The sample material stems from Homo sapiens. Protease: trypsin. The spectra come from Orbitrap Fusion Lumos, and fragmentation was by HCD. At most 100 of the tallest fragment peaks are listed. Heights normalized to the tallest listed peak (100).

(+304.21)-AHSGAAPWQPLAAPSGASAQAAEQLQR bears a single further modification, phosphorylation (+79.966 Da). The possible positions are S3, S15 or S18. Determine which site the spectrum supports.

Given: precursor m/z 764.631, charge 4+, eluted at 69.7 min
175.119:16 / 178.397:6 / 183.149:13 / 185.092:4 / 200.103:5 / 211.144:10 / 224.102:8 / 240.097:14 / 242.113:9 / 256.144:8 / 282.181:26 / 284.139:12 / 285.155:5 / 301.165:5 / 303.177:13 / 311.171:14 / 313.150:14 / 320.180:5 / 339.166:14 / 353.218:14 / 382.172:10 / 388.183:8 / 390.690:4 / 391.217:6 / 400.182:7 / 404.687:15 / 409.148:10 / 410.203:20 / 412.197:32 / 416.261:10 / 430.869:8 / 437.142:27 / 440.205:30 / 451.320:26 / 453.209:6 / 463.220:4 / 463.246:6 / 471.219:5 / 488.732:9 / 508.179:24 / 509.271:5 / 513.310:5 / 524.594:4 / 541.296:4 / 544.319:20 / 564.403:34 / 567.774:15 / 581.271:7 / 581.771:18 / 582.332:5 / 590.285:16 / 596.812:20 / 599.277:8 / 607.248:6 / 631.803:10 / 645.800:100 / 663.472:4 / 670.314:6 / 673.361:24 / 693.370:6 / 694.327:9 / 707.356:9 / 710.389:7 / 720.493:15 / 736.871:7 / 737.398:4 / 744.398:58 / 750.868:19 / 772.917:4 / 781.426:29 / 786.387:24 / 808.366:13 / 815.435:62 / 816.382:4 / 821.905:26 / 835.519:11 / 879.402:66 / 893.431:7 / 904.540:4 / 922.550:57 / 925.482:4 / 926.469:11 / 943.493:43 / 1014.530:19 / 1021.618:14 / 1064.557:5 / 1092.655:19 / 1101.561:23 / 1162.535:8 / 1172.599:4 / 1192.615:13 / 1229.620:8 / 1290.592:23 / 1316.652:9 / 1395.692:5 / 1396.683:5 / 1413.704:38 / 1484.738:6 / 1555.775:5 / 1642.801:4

Supporting ion data: b9 2+ at 645.800, b6 at 879.402 and y14 at 1413.704. Fit: S3, not S15. The fragment evidence, b9 2+ at 645.800, b6 at 879.402 and y14 at 1413.704, agrees with S3 but not with S18. Site: S3. Peptide: (+304.21)-AHS(+79.97)GAAPWQPLAAPSGASAQAAEQLQR.

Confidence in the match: high
Fragment assignments: 175.119 y1, 183.149 PL-CO internal, 185.092 PS internal, 200.103 AQ internal, 211.144 PL internal, 224.102 PSG-H2O internal, 242.113 PSG internal, 256.144 PW-CO internal, 282.181 PLA internal, 284.139 PW internal, 303.177 y2, 313.150 APSG internal, 320.180 b4-H3PO4 2+, 353.218 PLAA internal, 391.217 b6-H3PO4 2+, 400.182 QAAE internal, 404.687 b5 2+, 412.197 PWQ internal, 416.261 y3, 440.205 b6 2+, 463.246 y8-H2O 2+, 471.219 PSGASA internal, 488.732 b7 2+, 513.310 b2, 544.319 y4, 581.771 b8 2+, 582.332 b3-H3PO4, 596.812 b9-H3PO4 2+, 645.800 b9 2+, 673.361 y5, 693.370 PWQPLA internal, 694.327 b10 2+, 707.356 y14 2+, 710.389 b5-H3PO4, 737.398 b12-H3PO4 2+, 744.398 y6, 750.868 b11 2+, 772.917 b13-H3PO4 2+, 781.426 b6-H3PO4, 786.387 b12 2+, 808.366 b5, 815.435 y7, 821.905 b13 2+, 879.402 b6, 925.482 y8-H2O, 926.469 y8-NH3, 943.493 y8, 1014.530 y9, 1064.557 b8-H3PO4, 1101.561 y10, 1162.535 b8, 1172.599 y11, 1192.615 b9-H3PO4, 1229.620 y12, 1290.592 b9, 1316.652 y13, 1395.692 y14-H2O, 1396.683 y14-NH3, 1413.704 y14, 1484.738 y15, 1555.775 y16, 1642.801 b13